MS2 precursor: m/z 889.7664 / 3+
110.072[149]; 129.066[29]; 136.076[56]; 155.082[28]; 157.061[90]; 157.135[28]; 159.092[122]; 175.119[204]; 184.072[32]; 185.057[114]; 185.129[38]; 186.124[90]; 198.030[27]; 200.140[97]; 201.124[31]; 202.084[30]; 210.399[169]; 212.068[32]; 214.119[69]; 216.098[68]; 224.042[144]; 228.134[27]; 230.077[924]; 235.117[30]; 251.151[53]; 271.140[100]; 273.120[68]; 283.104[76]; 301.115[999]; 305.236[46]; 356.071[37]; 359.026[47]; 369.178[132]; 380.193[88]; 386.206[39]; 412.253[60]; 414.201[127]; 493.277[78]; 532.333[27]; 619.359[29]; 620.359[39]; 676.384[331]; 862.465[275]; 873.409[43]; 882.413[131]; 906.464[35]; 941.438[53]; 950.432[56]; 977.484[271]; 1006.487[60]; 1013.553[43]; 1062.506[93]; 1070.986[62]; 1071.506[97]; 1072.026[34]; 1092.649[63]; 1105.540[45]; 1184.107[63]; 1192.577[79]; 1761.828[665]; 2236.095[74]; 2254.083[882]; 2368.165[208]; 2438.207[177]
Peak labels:
| m/z | ion |
|---|---|
| 175.119 | y1 |
| 532.333 | y4 |
| 619.359 | y5 |
| 676.384 | y6 |
| 862.465 | y7 |
| 977.484 | y8 |
| 1105.540 | y9 |
| 1192.577 | y10 |
| 1761.828 | y17 |
| 1006.487 | y19^2+ |
| 2254.083 | y21 |
| 1184.107 | y22^2+ |
| 2438.207 | y23 |
| 230.077 | b2 |
| 301.115 | b3 |
| 414.201 | b4 |
| 906.464 | b8 |
| 941.438 | y18-17^2+ |
| 1062.506 | y20-17^2+ |
| 2236.095 | y21-18 |
| 212.068 | b2-18 |
| 283.104 | b3-18 |
| 202.084 | a2 |
| 273.120 | a3 |
| 386.206 | a4 |
| 129.066 | int(GA) |
| 155.082 | int(PG) |
| 157.135 | int(AI-28) |
| 185.129 | int(AI) |
| 216.098 | int(SQ) |
| 235.117 | int(HP) |
| 251.151 | int(LH) |
| 380.193 | int(ELH) |
| 493.277 | int(LELH) |
| 110.072 | immonium H |
| 159.092 | immonium W |
Shortlist:
1. NN[+0.9840]AILELHPGAGGTESQDWGSMLLR	uncertain
2. N[+0.9840]NAILELHPGAGGTESQDWGSMLLR	outside chance
From protein: Peptide chain release factor 2 (prfB, P28367); Location: 125-149; Protein's organism: Bacillus subtilis

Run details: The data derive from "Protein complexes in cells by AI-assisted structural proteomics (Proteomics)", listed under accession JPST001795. Species sampled: Bacillus subtilis subsp. subtilis str. 168. The sample: strain: 168. Cleavage enzyme: trypsin. Tandem mass spectra were obtained on Q Exactive.